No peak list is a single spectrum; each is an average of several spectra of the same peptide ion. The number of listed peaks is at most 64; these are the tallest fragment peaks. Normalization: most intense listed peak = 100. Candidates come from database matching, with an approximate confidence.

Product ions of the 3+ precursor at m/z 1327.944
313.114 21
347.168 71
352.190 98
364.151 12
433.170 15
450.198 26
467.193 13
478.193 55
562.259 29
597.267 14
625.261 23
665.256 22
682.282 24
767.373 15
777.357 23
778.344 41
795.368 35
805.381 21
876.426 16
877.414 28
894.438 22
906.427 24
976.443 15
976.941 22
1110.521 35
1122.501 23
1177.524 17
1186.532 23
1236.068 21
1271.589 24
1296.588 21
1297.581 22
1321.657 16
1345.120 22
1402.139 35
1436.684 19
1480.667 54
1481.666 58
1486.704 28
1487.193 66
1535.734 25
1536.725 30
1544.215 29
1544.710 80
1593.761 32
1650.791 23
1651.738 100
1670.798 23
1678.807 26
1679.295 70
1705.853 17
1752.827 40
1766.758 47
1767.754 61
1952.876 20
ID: NTDFFGLVDGLNFAVQYQGKN(+0.98)GN(+0.98)PSGEGFTSGVTNN(+0.98)GR
Estimated confidence: 90%
Alternative assignments: NTDFFGLVDGLNFAVQYQGKN(+0.98)GN(+0.98)PSGEGFTSGVTN(+0.98)NGR (confidence 5%)
Same sequence; the site is what is uncertain.
PTMs: deamidation on N21, deamidation on N23 and deamidation on N36
Explained intensity: 75%
Backbone bonds with an ion: 21 of 37
From protein: Outer membrane porin C (ompC, P06996)
Protein positions: 154-191
Organism: Escherichia coli
Peak identities (first sequence): 347.17 is y(3) | 562.26 is y(5) | 805.38 is y(8) | 906.43 is y(9) | 1110.52 is y(11) | 1296.59 is y(13) | 1480.67 is y(15) | 1767.75 is y(18) | 1952.88 is y(20) | 976.94 is y(20) 2+ | 1122.50 is y(22) 2+ | 1186.53 is y(23) 2+ | 1236.07 is y(24) 2+ | 1271.59 is y(25) 2+ | 1345.12 is y(26) 2+ | 1402.14 is y(27) 2+ | 1487.19 is y(29) 2+ | 1544.71 is y(30) 2+ | 1650.79 is y(32) 2+ | 1679.30 is y(33) 2+ | 1752.83 is y(34) 2+ | 478.19 is b(4) | 625.26 is b(5) | 682.28 is b(6) | 795.37 is b(7) | 894.44 is b(8) | 1436.68 is b(27) 2+ | 1177.52 is y(23)-H2O 2+ | 1670.80 is y(33)-NH3 2+ | 313.11 is b(3)-H2O | 665.26 is b(6)-NH3 | 777.36 is b(7)-H2O | 778.34 is b(7)-NH3 | 876.43 is b(8)-H2O | 877.41 is b(8)-NH3 | 1593.76 is b(15)-NH3 | 450.20 is a(4) | 597.27 is a(5) | 767.37 is a(7) | 364.15 is internal TDF | 467.19 is internal DFFG | 1297.58 is y(13) iso1 | 1481.67 is y(15) iso1

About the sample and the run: Organism(s): Escherichia coli. Fragmented using HCD.